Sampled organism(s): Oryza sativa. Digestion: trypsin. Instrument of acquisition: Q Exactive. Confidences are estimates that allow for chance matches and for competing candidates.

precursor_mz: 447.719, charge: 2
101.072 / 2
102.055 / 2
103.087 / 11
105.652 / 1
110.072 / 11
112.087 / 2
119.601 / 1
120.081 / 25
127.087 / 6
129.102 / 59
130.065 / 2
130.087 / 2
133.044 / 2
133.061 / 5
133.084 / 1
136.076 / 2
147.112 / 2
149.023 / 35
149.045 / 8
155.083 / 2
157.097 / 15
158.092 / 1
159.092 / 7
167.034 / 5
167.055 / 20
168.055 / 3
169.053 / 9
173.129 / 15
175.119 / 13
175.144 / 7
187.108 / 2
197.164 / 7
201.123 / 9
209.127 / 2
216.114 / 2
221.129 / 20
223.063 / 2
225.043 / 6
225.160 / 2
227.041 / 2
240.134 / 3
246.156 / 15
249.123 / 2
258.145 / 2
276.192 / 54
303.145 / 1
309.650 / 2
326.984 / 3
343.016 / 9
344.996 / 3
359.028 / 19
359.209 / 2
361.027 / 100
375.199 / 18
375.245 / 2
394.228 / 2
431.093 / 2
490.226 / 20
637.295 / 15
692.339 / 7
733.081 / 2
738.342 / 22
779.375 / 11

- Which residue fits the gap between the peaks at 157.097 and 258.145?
  The distance between the peaks is 101.048, which fits the residue mass of threonine (T), 101.048.

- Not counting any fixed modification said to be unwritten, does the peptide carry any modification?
  No.

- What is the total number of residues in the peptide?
  The peptide has 8 residues.

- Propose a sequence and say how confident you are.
  GVTFDEAR - 0.99

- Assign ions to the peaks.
  102.055: imm. E
112.087: imm. R-NH3
120.081: imm. F
129.102: a2
157.097: b2
158.092: y1-NH3
175.119: y1
240.134: b3-H2O
246.156: y2
258.145: b3
375.199: y3
490.226: y4
637.295: y5
738.342: y6

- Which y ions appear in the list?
  y1, y2, y3, y4, y5 and y6.

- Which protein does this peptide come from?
  phenylalanine--tRNA ligase (Os05g0558900, Q6AT40), residues 133 to 140.